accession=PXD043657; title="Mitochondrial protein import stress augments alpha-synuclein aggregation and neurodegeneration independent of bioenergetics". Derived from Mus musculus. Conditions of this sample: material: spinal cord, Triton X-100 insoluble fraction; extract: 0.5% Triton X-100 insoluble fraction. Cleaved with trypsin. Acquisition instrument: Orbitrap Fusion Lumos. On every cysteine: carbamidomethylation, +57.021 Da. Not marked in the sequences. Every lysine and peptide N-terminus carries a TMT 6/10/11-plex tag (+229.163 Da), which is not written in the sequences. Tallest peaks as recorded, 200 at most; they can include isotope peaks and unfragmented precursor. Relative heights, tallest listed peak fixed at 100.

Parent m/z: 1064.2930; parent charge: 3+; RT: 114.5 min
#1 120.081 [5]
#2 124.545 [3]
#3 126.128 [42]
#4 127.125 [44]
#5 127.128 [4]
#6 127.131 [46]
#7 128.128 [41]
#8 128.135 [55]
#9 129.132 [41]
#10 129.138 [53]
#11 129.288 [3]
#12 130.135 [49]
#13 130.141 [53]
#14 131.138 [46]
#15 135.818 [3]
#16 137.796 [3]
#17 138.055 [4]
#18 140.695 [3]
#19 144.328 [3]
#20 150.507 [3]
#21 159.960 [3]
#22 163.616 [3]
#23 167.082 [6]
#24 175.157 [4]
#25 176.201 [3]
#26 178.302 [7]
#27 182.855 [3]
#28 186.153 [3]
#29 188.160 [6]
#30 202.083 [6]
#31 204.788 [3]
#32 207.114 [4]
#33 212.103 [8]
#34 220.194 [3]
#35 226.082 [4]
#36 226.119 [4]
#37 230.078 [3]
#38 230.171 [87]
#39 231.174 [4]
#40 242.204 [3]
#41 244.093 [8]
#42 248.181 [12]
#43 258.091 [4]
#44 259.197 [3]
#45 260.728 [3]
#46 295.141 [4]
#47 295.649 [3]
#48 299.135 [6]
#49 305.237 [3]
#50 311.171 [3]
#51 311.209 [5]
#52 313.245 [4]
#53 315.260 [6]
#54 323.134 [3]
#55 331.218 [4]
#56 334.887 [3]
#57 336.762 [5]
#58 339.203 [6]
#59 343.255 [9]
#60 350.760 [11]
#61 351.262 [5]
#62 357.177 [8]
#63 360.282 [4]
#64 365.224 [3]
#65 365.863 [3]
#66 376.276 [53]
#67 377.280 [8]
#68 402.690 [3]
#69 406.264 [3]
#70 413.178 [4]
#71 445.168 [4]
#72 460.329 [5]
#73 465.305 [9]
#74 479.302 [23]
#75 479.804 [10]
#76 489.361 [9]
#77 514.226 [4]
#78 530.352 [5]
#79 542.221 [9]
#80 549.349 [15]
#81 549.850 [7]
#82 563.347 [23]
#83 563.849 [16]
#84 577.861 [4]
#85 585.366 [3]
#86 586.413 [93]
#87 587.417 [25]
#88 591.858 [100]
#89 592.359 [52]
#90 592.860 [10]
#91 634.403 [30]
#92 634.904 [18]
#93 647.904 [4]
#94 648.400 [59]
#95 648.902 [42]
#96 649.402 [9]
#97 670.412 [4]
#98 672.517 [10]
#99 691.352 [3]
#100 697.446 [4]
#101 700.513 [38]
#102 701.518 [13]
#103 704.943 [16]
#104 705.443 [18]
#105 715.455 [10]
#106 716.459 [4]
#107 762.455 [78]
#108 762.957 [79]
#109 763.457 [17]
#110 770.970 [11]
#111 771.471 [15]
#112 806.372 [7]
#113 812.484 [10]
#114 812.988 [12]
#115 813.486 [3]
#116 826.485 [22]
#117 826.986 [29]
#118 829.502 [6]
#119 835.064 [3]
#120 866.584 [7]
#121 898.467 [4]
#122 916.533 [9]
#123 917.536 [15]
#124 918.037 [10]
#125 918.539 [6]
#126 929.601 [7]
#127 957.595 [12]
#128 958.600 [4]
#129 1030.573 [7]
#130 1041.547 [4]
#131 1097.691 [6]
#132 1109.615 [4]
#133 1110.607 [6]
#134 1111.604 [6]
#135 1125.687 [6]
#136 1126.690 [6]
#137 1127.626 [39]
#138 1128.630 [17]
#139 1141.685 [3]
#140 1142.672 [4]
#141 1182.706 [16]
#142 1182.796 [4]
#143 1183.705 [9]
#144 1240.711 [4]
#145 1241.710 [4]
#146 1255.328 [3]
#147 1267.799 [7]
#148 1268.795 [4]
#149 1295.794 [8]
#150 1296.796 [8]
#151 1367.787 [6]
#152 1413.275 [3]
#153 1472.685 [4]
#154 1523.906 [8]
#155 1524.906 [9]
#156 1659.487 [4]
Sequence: LKPCPAGIIDQLSVIPNSNEPLK (almost certain, 99%)
Monoisotopic mass: 3189.8404 Da
Mass error: +5.3 ppm
Cleavages seen: 18 of 22
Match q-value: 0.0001
Protein's organism: Mus musculus
Labelled peaks:
mz,ion
376.276,y1
489.361,y2
586.413,y3
715.455,y4
829.502,y5
916.533,y6
1030.573,y7
1127.626,y8
1240.711,y9
343.255,b1
700.513,b2
350.760,b2++
957.595,b4
479.302,b4++
1125.687,b6
563.347,b6++
1182.706,b7
591.858,b7++
1295.794,b8
648.400,b8++
704.943,b9++
1523.906,b10
762.455,b10++
826.485,b11++
697.446,y4-H2O
1109.615,y8-H2O
1110.607,y8-NH3
917.536,b13-H2O++
315.260,a1
672.517,a2
929.601,a4
1097.691,a6
1267.799,a8
202.083,internal-NS
212.103,internal-PN
226.119,internal-PAG
244.093,internal-DQ
258.091,internal-PC
299.135,internal-PNS
339.203,internal-PAGI
357.177,internal-IDQ
413.178,internal-PNSN
445.168,internal-NSNE
542.221,internal-PNSNE
230.171,intact tag
126.128,reporter
127.125,reporter
127.128,reporter
127.131,reporter
128.128,reporter
128.135,reporter
129.132,reporter
129.138,reporter
130.135,reporter
130.141,reporter
131.138,reporter
231.174,intact tag M+1
351.262,b2++ M+1
377.280,y1 M+1
479.804,b4++ M+1
563.849,b6++ M+1
587.417,y3 M+1
592.359,b7++ M+1
592.860,b7++ M+2
648.902,b8++ M+1
649.402,b8++ M+2
701.518,b2 M+1
705.443,b9++ M+1
716.459,y4 M+1
762.957,b10++ M+1
763.457,b10++ M+2
826.986,b11++ M+1
918.037,b13-H2O++ M+1
918.539,b13-H2O++ M+2
958.600,b4 M+1
1111.604,y8-NH3 M+1
1126.690,b6 M+1
1128.630,y8 M+1
1183.705,b7 M+1
1241.710,y9 M+1
1268.795,a8 M+1
1296.796,b8 M+1
1524.906,b10 M+1